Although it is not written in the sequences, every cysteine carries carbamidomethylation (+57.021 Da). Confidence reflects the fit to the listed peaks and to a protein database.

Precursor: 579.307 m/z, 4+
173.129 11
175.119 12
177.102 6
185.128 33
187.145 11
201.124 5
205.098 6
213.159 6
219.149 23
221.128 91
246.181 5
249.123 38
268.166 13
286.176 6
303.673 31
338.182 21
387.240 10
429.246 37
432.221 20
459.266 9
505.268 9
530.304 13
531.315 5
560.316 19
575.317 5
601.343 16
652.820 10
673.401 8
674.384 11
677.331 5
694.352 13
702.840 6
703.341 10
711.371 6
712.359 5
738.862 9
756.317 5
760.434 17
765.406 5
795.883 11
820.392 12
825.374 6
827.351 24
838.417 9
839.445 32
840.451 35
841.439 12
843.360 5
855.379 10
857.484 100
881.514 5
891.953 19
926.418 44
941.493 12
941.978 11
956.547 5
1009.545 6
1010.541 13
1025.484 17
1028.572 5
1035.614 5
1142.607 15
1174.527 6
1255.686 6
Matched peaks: 432.221 = y4 | 560.316 = y5 +K | 673.401 = y6 +I | 760.434 = y7 +S | 857.484 = y8 +P | 429.246 = y8²⁺ | 956.547 = y9 +V | 1142.607 = y11 +DA | 1255.686 = y12 +I | 841.439 = y16²⁺ | 891.953 = y17²⁺ +T | 941.493 = y18²⁺ +V | 185.128 = b2 +AL | 286.176 = b3 +T | 840.451 = y8-NH3 | 268.166 = b3-H2O | 338.182 = internal-SHI
Putative peptide: ALTFVTDSSHIDAVPSIKNGNK [99%]
PTMs: none; Calculated mass: 2313.1965 Da; Explained intensity: 38%; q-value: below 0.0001

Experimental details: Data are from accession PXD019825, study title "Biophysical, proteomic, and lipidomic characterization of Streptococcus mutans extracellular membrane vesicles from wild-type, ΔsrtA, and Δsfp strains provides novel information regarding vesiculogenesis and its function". The sample derives from Streptococcus mutans serotype C. The sample: material: cytoplasmic membrane; medium: Terleckyj defined medium; genotype: wild type. Digestion enzyme: trypsin. The instrument in this experiment was Q Exactive HF.